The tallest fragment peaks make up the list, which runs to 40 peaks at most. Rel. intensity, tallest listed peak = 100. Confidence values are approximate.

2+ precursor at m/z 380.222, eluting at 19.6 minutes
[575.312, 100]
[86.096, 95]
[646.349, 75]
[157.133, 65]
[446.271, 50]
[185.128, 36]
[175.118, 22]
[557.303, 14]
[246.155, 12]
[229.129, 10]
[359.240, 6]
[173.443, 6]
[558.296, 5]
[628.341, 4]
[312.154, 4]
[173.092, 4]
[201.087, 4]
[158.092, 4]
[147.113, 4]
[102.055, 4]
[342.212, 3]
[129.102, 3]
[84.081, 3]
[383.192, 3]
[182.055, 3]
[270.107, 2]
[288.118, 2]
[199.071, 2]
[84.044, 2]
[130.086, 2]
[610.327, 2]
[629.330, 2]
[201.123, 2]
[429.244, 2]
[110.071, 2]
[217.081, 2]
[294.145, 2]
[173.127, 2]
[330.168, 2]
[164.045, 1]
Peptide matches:
1. LAESLAR (confidence 0.99)
Mods: none | Molecular formula: C32H58N10O11 | Monoisotopic mass: 758.4287 Da | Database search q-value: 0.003 | Source protein: Pentraxin-related protein PTX3 (PTX3, P26022) | Position in protein: 95-101 | Measured neutral mass: 758.429 Da
What each peak is:
| m/z | ion |
|---|---|
| 175.118 | y1 +R |
| 246.155 | y2 +A |
| 359.240 | y3 +L |
| 446.271 | y4 +S |
| 575.312 | y5 +E |
| 646.349 | y6 +A |
| 185.128 | b2 +LA |
| 158.092 | y1-NH3 |
| 229.129 | y2-NH3 |
| 342.212 | y3-NH3 |
| 429.244 | y4-NH3 |
| 557.303 | y5-H2O |
| 628.341 | y6-H2O |
| 383.192 | b4-H2O |
| 157.133 | a2 |
| 173.092 | internal AE-CO |
| 173.127 | internal SL-CO |
| 199.071 | internal ES-H2O |
| 201.087 | internal AE |
| 201.123 | internal SL |
| 217.081 | internal ES |
| 270.107 | internal AES-H2O |
| 288.118 | internal AES |
| 312.154 | internal ESL-H2O |
| 330.168 | internal ESL |
| 84.044 | immonium E-H2O |
| 86.096 | immonium L/I |
| 102.055 | immonium E |

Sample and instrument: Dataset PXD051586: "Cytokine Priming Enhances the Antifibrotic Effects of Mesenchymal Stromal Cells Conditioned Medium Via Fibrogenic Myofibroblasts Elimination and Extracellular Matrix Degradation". This sample is of Homo sapiens origin. Sample conditions: strain: adipose-derived mesenchymal stromal cells; material: conditioned medium; treatment: none (resting); extract: proteins retained on 3 kDa filter. Proteolysis: trypsin. The data come from Orbitrap Fusion.